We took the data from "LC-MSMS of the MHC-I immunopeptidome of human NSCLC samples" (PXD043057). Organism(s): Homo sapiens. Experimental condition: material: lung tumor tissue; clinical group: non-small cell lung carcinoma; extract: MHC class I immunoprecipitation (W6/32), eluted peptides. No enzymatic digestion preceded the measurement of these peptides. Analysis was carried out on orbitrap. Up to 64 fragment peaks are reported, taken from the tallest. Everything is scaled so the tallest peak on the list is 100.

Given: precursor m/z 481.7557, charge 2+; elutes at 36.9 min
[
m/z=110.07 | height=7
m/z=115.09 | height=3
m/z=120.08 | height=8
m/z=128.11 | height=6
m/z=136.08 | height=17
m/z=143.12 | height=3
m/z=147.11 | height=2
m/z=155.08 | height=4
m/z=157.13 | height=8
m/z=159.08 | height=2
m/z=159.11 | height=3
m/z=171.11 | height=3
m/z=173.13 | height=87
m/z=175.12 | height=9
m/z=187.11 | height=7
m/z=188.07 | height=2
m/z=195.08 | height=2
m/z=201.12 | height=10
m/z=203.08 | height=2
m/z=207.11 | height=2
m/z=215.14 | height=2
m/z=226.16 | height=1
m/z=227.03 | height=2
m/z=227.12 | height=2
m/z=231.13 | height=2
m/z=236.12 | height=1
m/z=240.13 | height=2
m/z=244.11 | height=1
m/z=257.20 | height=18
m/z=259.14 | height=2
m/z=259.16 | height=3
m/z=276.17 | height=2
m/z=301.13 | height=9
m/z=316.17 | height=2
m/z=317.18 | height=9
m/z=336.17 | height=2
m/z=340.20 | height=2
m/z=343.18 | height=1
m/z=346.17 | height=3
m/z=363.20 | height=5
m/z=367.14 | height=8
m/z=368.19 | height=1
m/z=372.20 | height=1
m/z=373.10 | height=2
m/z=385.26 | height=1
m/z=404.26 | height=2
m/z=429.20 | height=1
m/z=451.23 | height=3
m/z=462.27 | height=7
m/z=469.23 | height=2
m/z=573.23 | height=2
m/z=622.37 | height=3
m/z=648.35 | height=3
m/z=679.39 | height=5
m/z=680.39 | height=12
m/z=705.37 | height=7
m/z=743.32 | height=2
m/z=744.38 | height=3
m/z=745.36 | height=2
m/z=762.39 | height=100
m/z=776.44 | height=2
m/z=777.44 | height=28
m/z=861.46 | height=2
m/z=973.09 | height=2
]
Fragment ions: 175.12 y1 +R | 276.17 y2 +T | 363.20 y3 +S | 462.27 y4 +V | 648.35 y5 +W | 705.37 y6 +G | 762.39 y7 +G | 861.46 y8 +V | 201.12 b2 +TV | 259.14 y2-NH3 | 346.17 y3-NH3 | 316.17 y5-NH3++ | 744.38 y7-H2O | 745.36 y7-NH3 | 240.13 b3-H2O | 173.13 a2 | 159.11 internal VS-CO | 187.11 internal VS | 244.11 internal GW | 301.13 internal GGW | 343.18 internal GWV
Rank 1: TVGGWVSTR
Probability correct: 0.99
Molecular formula: C42H67N13O13 | Error: -1.3 ppm | Cleavages seen: 8 of 8 | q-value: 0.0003 | Stretches of unproven order: none